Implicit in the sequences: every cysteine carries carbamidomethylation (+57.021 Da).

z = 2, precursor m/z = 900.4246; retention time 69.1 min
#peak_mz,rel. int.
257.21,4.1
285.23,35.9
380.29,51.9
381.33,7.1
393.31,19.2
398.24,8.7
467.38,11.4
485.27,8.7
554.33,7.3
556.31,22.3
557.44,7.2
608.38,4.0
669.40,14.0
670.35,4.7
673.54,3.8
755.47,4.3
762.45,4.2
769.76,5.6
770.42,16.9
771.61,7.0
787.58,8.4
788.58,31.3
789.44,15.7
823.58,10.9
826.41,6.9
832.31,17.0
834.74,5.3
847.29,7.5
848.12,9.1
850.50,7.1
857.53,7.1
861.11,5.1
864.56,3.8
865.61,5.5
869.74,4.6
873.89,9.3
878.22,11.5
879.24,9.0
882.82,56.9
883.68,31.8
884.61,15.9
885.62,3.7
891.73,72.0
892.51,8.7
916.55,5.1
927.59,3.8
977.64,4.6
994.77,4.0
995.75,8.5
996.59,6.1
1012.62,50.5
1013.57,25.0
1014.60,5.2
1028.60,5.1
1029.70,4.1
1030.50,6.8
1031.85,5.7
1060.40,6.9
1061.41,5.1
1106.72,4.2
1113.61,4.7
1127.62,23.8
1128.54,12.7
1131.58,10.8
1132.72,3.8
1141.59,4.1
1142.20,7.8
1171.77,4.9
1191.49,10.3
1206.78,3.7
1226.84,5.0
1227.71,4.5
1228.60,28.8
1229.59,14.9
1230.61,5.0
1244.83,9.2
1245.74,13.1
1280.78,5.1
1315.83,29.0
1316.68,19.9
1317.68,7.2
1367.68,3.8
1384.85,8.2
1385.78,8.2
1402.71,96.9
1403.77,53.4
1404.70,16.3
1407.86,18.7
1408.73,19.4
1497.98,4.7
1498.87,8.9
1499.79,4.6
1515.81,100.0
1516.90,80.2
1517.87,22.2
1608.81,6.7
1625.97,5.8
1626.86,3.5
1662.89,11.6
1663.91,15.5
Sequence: HFLSSTDQNTLYSMR
Probability: 99%
Next best: none in contention
Modifications: none
Elemental formula: C77H118N22O26S
Monoisotopic mass: 1798.8308 Da
Error: +2.1 ppm
Matched intensity: 67%
Bond coverage: 13 of 14
Protein: Mannosyl-glycoprotein endo-beta-N-acetylglucosamidase (NWMN_1667, A0A0H3KH72)
Protein's organism: Staphylococcus aureus
Precursor neutral mass: 1798.835 Da
Ion assignments:
  393.31 y3
  556.31 y4
  669.40 y5
  1012.62 y8
  1127.62 y9
  1228.60 y10
  1315.83 y11
  1402.71 y12
  1515.81 y13
  1662.89 y14
  832.31 y14^2+
  285.23 b2
  398.24 b3
  485.27 b4
  673.54 b6
  788.58 b7
  916.55 b8
  1030.50 b9
  1131.58 b10
  1244.83 b11
  1407.86 b12
  1625.97 b14
  1385.78 y12-NH3
  1498.87 y13-NH3
  380.29 b3-H2O
  467.38 b4-H2O
  554.33 b5-H2O
  1113.61 b10-H2O
  1608.81 b14-NH3
  257.21 a2
  770.42 y6 or b7-H2O
  891.73 prec-H2O^2+
  557.44 y4 isotope
  670.35 y5 isotope
  789.44 b7 isotope
  1128.54 y9 isotope
  1132.72 b10 isotope
  1229.59 y10 isotope
  1316.68 y11 isotope
  1403.77 y12 isotope
  1408.73 b12 isotope
  1499.79 y13-NH3 isotope
  1516.90 y13 isotope
  1626.86 b14 isotope

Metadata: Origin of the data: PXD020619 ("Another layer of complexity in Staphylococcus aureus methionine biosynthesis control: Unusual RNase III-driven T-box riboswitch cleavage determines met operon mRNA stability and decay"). The sample derives from Staphylococcus aureus subsp. aureus str. Newman. Sample conditions: strain: Newman; material: cells; medium: chemically defined medium without methionine; treatment: methionine addition after methionine deprivation; dose: 10 mM methionine; time: 240 min after methionine addition; method: Orbitrap Elite, label-free. Digested with trypsin. Precursors were fragmented using CID. The fragment scans are low resolution (about ±0.5 m/z).